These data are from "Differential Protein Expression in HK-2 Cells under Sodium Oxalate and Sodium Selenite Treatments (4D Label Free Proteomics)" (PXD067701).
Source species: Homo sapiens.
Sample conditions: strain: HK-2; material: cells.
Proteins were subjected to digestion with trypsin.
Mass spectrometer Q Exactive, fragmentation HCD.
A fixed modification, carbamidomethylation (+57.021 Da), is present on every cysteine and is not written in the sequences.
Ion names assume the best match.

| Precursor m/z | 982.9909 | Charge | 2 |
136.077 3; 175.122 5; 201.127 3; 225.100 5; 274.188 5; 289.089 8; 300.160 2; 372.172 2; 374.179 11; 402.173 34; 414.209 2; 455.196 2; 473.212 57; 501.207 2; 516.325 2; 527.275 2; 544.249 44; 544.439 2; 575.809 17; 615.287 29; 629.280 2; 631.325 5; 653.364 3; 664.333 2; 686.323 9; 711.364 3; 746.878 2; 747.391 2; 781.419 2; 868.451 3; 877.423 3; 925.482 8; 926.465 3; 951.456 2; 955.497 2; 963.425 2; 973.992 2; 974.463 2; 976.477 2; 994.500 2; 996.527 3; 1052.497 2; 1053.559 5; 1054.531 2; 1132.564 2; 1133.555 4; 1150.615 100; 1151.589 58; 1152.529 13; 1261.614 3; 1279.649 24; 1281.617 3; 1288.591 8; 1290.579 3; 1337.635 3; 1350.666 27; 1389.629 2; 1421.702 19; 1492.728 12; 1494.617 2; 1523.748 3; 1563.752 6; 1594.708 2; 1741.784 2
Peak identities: 175.12 [y1]; 274.19 [y2]; 289.09 [b2]; 374.18 [a3]; 402.17 [b3]; 455.20 [b4-18]; 473.21 [b4]; 516.33 [y4]; 527.28 [y10(2+)]; 544.25 [b5]; 575.81 [y11(2+)]; 615.29 [b6]; 631.33 [y12-18(2+)]; 653.36 [y5]; 686.32 [b7]; 711.36 [y14(2+)]; 746.88 [y15(2+)]; 781.42 [y6]; 868.45 [y7]; 925.48 [y8]; 973.99 [parent-18(2+)]; 974.46 [parent-17(2+)]; 996.53 [y9]; 1053.56 [y10]; 1132.56 [y11-18]; 1133.56 [y11-17]; 1150.62 [y11]; 1261.61 [y12-18]; 1279.65 [y12]; 1350.67 [y13]; 1421.70 [y14]; 1492.73 [y15]
Potential peptides:
  [Acetyl]-MDLAAAAEPGAGSQHLEVR - 99%
Formula: C82H133N25O29S
Backbone bonds with an ion: 16 of 18
Species: Homo sapiens
Observed mass: 1963.967 Da
Residues the ladder does not order: M1-D2, L16-E17